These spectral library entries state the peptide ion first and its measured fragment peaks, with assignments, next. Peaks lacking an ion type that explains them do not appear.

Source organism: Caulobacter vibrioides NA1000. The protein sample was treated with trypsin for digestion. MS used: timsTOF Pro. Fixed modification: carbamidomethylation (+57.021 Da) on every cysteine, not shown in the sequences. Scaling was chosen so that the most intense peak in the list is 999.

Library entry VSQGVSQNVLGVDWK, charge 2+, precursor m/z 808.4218
297.155	56	b3-H2O
315.166	115	b3
333.196	59	y2
355.164	53	b4-NH3
372.189	223	b4
448.218	238	y3
454.228	68	b5-NH3
471.255	157	b5
547.287	60	y4
604.308	661	y5
686.355	122	b7
715.374	165	y13++
717.384	122	y6
758.888	57	y14++
899.457	56	b9
930.493	205	y8
1012.541	168	b10
1145.590	152	y10
1244.670	56	y11
1301.686	187	y12
1498.766	93	y14-H2O
1615.836	999	prec
ID confidence: firm

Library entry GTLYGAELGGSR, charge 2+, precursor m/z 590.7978
254.151	45	b3-H2O
272.163	42	b3
364.687	13	y8-H2O++
376.194	137	y4
407.229	31	a4
435.222	40	b4
474.233	39	b5-H2O
489.278	70	y5
511.772	15	y10++
545.269	49	b6-H2O
618.320	206	y6
674.310	24	b7-H2O
689.356	102	y7
746.377	999	y8
805.410	22	b8
909.443	609	y9
1022.526	91	y10
1123.567	27	y11
ID confidence: firm